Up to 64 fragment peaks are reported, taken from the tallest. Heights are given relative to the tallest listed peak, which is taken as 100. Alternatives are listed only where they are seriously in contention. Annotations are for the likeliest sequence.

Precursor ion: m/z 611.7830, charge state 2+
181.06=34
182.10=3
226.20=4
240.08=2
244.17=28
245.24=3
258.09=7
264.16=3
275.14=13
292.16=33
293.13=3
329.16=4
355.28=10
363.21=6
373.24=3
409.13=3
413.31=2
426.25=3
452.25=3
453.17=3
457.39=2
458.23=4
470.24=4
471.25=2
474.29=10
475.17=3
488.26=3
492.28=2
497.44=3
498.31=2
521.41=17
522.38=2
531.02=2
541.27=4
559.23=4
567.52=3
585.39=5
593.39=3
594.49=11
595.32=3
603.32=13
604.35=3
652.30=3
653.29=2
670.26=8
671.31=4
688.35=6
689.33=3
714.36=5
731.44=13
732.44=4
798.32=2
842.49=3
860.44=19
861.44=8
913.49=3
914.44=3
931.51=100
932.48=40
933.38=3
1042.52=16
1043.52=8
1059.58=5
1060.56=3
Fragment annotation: y2 +PK = 244.17 | y3 +E = 373.24 | y4 +T = 474.29 | y6 +QE = 731.44 | y7 +E = 860.44 | y8 +A = 931.51 | b2 +YQ = 292.16 | b3 +A = 363.21 | b4 +E = 492.28 | y2-H2O = 226.20 | y3-H2O = 355.28 | y5-H2O = 585.39 | y6-NH3 = 714.36 | y7-H2O = 842.49 | y8-H2O = 913.49 | y9-NH3 = 1042.52 | y9-H2O^2+ = 521.41 | b2-NH3 = 275.14 | a2 = 264.16 | y7 isotope = 861.44 | y8 isotope = 932.48 | y9-NH3 isotope = 1043.52
Possible identities:
1. YQAEQETEPK: high, 99%
Modifications: none
Monoisotopic mass: 1221.5513 Da
Precursor error: +0.1 ppm
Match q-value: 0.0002
Neutral mass: 1221.551 Da

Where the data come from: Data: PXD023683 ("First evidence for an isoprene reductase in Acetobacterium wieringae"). Sample details: organism: enrichment culture (Acetobacterium wieringae and Comamonas sp.); material: cells; medium: H2/bicarbonate minimal medium; treatment: no isoprene; time: 10 days. Proteins were subjected to digestion with trypsin. MS2 spectra: HCD, acquired on Orbitrap Fusion Lumos. Fragments were measured at unit resolution, so match them within 0.5 m/z.